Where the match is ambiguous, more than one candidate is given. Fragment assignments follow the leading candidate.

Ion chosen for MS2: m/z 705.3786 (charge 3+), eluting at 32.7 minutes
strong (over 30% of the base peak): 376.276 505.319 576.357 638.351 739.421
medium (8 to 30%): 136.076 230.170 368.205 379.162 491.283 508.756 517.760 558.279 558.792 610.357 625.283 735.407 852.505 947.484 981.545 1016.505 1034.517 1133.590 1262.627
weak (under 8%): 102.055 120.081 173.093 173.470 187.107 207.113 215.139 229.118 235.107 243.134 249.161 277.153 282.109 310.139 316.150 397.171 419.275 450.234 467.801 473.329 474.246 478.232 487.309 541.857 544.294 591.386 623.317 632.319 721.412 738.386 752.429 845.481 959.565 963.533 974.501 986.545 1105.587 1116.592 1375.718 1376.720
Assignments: immonium E 102.055, immonium F 120.081, immonium Y 136.076, int. SV 187.107, int. YA-CO 207.113, int. EL-CO 215.139, int. VE 229.118, whole tag 230.170, int. YA 235.107, int. EL 243.134, int. LY-CO 249.161, int. LY 277.153, int. PPD 310.139, int. SVE 316.150, y1 376.276, int. PPDS 397.171, y2-H2O 487.309, b2 491.283, y2 505.319, y3 576.357, a3 610.357, int. PPDSVE 625.283, b3 638.351, y4-H2O 721.412, b4 735.407, y4 739.421, y5 852.505, b6 947.484, y6-H2O 963.533, y6 981.545, b7-H2O 1016.505, b7 1034.517, a8 1105.587, b8 1133.590, b9 1262.627, b10 1375.718, b10 M+1 1376.720
Suggested sequence: [TMT6plex]-FNFPPDSVELYAEK[TMT6plex]
Est. probability: 0.99
Formula: C94[13C]8H150N18[15N]2O28; From protein: 40S ribosomal protein S3 (CHLRE_02g102250v5, A0A2K3E2C7); Protein's organism: Chlamydomonas reinhardtii; Neutral mass: 2113.114 Da; Residues the ladder does not order: F1-N2, P5-D6

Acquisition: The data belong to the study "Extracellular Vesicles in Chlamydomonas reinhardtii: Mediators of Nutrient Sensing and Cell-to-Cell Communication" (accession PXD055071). The sample was sourced from Chlamydomonas reinhardtii. The sample: material: extracellular vesicles from culture medium. The proteins had been digested by trypsin. Recorded with HCD fragmentation (instrument: Orbitrap Fusion).